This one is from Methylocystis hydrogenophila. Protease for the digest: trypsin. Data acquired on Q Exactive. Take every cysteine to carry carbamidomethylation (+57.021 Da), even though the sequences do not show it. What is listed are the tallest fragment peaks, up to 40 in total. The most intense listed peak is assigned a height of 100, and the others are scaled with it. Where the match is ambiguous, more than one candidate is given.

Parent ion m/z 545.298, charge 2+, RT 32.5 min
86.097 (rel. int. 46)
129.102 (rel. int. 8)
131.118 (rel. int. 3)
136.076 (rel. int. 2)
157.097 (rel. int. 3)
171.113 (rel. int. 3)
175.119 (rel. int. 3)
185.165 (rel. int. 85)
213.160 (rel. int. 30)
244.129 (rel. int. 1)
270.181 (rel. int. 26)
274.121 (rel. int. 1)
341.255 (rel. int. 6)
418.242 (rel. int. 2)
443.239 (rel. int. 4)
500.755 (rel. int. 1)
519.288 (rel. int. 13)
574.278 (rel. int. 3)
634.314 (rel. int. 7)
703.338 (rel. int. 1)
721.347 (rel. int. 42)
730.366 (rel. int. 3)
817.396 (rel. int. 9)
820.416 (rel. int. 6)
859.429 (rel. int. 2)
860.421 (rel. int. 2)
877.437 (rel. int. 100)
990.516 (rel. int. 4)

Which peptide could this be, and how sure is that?
VIGVSDTAATR (very high)

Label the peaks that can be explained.
y9	877.437
a2	185.165
imm. L/I	86.097
y7	721.347
b2	213.160
b3	270.181
y5	519.288
internal GV-CO	129.102
y6	634.314
y8	820.416
y10	990.516
y1	175.119
internal IG	171.113
internal GV	157.097
y9-H2O	859.429
y4	418.242
internal GVS	244.129
y7-H2O	703.338
Apparently also in the isolation window: LCSGVMPGGGR [z=2] - b2 274.121, y5 443.239, y6 574.278, y8 730.366, y9 817.396